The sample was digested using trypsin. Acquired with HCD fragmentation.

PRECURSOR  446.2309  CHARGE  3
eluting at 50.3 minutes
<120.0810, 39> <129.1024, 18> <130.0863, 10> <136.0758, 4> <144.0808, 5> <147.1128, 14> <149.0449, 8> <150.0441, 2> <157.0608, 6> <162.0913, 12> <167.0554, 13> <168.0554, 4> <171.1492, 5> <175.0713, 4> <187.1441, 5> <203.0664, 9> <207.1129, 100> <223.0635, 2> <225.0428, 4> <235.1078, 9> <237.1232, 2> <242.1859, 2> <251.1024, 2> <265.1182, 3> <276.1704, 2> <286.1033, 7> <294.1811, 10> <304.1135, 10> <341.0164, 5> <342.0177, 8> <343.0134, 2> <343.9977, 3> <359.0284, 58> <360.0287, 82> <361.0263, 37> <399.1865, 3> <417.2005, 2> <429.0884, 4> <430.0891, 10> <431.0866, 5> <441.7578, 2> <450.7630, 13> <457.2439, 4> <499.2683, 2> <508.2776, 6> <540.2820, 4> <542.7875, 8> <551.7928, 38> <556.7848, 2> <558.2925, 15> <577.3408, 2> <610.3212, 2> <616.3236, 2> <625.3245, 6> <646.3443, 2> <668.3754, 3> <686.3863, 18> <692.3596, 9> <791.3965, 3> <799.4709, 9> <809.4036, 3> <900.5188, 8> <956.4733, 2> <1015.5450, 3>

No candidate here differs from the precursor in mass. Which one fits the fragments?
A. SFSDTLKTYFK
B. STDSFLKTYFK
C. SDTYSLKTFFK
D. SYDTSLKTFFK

Chosen: A (SFSDTLKTYFK). b and y ions matched in the spectrum: 13 for A, 8 for B, 5 for C and 4 for D.

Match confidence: 0.99
Fragment annotation: y1 = 147.1128; y2 = 294.1811; y3 = 457.2439; y4 = 558.2925; y5 = 686.3863; y6 = 799.4709; y7 = 900.5188; y7^2 = 450.7630; y8 = 1015.5450; y8^2 = 508.2776; y9^2 = 551.7928; y10^2 = 625.3245; b2 = 235.1078; y1-18 = 129.1024; y1-17 = 130.0863; y2-18 = 276.1704; y4-18 = 540.2820; y5-18 = 668.3754; y7-18^2 = 441.7578; y8-18^2 = 499.2683; y9-18^2 = 542.7875; y10-18^2 = 616.3236; a2 = 207.1129; internal-SD-28 = 175.0713; internal-SD = 203.0664; internal-TY-28 = 237.1232; internal-LK = 242.1859; internal-TY = 265.1182; internal-SDT-18 = 286.1033; internal-SDT = 304.1135; internal-SDTL = 417.2005; immonium F = 120.0810; immonium Y = 136.0758